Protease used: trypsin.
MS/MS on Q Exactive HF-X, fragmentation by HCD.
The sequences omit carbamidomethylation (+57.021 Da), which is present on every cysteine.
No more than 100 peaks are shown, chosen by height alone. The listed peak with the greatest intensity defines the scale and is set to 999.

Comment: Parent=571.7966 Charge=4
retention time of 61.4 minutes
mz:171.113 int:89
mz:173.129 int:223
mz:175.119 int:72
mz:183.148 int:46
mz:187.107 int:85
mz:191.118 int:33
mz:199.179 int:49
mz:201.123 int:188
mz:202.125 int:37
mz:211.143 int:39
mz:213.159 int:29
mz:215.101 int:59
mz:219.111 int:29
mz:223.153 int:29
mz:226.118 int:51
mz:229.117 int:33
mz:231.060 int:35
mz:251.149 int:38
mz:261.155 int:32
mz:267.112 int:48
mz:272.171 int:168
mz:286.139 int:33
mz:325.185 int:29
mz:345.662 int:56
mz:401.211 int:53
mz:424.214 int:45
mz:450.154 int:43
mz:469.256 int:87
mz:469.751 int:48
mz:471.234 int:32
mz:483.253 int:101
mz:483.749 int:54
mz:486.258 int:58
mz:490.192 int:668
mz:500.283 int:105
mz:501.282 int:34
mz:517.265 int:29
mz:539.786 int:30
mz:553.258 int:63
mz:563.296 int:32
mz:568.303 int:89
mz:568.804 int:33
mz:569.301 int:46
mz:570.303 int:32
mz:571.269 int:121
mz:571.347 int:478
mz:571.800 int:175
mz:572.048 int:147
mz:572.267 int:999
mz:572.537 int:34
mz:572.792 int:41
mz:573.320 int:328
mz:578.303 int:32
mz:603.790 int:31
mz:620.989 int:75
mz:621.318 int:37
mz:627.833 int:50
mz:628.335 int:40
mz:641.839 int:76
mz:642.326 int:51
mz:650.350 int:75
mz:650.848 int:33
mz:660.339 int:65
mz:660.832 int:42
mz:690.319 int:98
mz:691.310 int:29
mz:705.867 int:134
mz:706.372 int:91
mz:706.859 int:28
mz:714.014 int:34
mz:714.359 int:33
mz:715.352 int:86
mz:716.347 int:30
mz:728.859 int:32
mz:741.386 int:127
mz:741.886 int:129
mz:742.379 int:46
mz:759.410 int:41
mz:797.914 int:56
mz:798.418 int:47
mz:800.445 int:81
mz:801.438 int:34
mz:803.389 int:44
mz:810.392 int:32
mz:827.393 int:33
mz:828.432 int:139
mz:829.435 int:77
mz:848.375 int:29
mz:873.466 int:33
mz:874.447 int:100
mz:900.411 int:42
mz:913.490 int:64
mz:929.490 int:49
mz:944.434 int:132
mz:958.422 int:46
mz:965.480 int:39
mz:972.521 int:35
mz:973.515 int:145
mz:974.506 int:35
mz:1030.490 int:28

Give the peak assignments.
y2 261.155 | y5++ 345.662 | y3 424.214 | b8++ 483.253 | y12+++ 486.258 | b9++ 539.786 | y4 553.258 | b10++ 568.303 | b10++ M+1 568.804 | b10++ M+2 569.301 | y10++ 603.790 | b16+++ 620.989 | b16+++ M+1 621.318 | b11++ 641.839 | y11++ 660.339 | y5 690.319 | b12++ 705.867 | b12++ M+1 706.372 | b6 715.352 | y12++ 728.859 | b13++ 741.386 | b13++ M+1 741.886 | b14++ 797.914 | b14++ M+1 798.418 | y6 803.389 | b7 828.432 | b7 M+1 829.435 | y7 874.447 | b8 965.480

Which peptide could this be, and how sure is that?
FDRPAQLHLGFQALHEYNK (confident, 99%)

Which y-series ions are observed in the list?
y2, y3, y4, y5, y6, y7, y10, y11 and y12.

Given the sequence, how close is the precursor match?
We calculate m/z 571.7960, so the error is +1.1 ppm.